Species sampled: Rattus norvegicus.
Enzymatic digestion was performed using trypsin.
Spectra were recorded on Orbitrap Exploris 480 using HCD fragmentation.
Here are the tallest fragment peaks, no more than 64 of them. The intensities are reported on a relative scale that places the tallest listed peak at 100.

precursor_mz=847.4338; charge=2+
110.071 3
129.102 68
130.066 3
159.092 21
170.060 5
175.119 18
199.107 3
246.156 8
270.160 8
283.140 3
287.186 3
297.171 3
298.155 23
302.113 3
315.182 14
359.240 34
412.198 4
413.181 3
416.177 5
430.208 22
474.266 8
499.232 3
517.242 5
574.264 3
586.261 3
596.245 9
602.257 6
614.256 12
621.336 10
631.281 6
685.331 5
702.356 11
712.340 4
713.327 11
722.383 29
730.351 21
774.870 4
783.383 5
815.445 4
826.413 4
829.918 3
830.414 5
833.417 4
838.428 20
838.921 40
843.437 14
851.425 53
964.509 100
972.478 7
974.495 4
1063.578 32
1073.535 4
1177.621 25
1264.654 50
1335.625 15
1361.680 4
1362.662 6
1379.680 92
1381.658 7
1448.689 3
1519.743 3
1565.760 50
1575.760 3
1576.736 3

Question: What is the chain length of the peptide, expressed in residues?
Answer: Peptide length = 14 residues.

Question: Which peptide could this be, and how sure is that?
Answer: KWDSNVIETFDIAR
Estimated confidence: 0.99

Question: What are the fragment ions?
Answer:
* 175.119 = y1
* 246.156 = y2
* 359.240 = y3
* 474.266 = y4
* 621.336 = y5
* 722.383 = y6
* 851.425 = y7
* 964.509 = y8
* 1063.578 = y9
* 1177.621 = y10
* 1264.654 = y11
* 1379.680 = y12
* 1565.760 = y13
* 783.383 = y13++
* 315.182 = b2
* 430.208 = b3
* 517.242 = b4
* 631.281 = b5
* 730.351 = b6
* 843.437 = b7
* 972.478 = b8
* 1073.535 = b9
* 1335.625 = b11
* 1519.743 = b13
* 833.417 = y7-H2O
* 1361.680 = y12-H2O
* 1362.662 = y12-NH3
* 774.870 = y13-NH3++
* 297.171 = b2-H2O
* 298.155 = b2-NH3
* 412.198 = b3-H2O
* 413.181 = b3-NH3
* 499.232 = b4-H2O
* 614.256 = b5-NH3
* 712.340 = b6-H2O
* 713.327 = b6-NH3
* 826.413 = b7-NH3
* 287.186 = a2
* 702.356 = a6
* 815.445 = a7
* 838.428 = prec-H2O++
* 838.921 = prec-NH3++
* 302.113 = int. WD
* 416.177 = int. DSNV
* 159.092 = imm. W

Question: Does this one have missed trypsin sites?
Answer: 1 skipped, after K1.

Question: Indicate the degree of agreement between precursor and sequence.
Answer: +3.5 ppm, based on a calculated m/z of 847.4308.

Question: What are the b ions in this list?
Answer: b2, b3, b4, b5, b6, b7, b8, b9, b11 and b13.

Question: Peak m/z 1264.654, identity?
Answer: At m/z 1264.654 the ion is y11, which denotes the last 11 residues (SNVIETFDIAR), charge 1+.